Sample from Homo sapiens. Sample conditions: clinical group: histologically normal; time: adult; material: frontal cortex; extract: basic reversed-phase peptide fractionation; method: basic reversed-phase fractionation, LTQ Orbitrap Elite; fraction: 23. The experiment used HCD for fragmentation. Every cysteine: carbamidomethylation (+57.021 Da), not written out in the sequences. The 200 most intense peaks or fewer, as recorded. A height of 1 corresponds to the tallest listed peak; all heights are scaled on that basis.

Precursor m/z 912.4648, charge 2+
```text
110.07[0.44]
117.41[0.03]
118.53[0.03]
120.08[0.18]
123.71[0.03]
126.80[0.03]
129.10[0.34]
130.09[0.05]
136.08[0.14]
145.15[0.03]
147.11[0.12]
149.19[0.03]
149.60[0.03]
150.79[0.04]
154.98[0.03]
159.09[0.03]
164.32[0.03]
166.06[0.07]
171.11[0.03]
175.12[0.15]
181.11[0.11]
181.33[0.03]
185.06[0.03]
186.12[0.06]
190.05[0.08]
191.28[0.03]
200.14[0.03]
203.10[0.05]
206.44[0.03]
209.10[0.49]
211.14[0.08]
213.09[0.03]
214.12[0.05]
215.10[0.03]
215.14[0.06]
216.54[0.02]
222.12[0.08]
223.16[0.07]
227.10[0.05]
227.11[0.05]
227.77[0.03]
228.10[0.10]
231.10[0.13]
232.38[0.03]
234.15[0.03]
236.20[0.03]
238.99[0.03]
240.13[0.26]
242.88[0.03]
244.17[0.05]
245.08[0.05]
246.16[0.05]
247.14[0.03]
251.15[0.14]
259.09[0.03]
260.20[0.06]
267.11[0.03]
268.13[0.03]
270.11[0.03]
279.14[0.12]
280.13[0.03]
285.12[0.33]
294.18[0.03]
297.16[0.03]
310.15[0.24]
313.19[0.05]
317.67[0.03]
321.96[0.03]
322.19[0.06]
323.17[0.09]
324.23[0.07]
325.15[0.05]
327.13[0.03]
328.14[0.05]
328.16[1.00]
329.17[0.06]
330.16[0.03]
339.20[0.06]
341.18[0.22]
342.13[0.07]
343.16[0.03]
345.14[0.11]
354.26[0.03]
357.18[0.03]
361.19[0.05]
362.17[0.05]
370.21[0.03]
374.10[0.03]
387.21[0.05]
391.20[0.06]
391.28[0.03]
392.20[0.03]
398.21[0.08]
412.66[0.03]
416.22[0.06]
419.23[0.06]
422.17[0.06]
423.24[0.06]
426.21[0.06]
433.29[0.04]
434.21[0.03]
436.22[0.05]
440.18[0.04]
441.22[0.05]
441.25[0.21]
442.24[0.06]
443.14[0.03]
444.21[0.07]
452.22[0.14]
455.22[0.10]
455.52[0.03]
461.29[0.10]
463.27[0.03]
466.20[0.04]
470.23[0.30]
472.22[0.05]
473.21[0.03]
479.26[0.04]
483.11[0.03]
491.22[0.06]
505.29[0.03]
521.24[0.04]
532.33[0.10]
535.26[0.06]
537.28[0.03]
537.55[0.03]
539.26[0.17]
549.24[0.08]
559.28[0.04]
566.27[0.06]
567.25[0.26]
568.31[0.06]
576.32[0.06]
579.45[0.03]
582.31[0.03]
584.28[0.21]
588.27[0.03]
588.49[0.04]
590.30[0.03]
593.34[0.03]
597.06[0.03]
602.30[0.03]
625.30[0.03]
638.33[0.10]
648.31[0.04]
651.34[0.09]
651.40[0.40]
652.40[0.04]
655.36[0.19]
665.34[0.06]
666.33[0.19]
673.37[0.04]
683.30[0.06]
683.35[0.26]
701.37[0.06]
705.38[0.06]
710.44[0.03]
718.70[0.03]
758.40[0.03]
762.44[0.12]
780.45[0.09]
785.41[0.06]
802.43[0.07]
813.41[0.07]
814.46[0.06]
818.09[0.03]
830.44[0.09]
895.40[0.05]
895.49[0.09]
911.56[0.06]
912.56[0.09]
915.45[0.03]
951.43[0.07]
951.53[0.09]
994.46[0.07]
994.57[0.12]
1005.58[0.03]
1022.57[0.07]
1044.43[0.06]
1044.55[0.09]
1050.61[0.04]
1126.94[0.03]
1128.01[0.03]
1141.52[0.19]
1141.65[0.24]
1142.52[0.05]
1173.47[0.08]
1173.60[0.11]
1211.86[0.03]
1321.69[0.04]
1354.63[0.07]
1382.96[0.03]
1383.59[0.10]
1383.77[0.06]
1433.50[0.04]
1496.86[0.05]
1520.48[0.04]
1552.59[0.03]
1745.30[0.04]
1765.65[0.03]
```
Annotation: y3 at 328.16 | imm. H at 110.07 | b2 at 240.13 | y3-H2O at 310.15 | b3 at 341.18 | imm. F at 120.08 | int. TEN at 345.14 | b3-H2O at 323.17 | b2-H2O at 222.12 | int. PLI at 324.23 | y3 isotope at 329.17 | int. ENV-H2O at 325.15 | a3 at 313.19 | int. TEN-H2O at 327.13 | int. ENV at 343.16
Top candidate: [Gln->pyro-Glu]-QKTENVFVDEPLIHAT
Conf.: good
Close rivals: none
Elemental formula: C82H126N20O27
Explained intensity: 19%
Cleavages seen: 3 of 15
From protein: Kinectin (KTN1, Q86UP2)
Residues: 216-231
Taxon: Homo sapiens
Measured neutral mass: 1822.915 Da
Residues whose order the peaks leave open: Q1-K2, E4-I13, H14-T16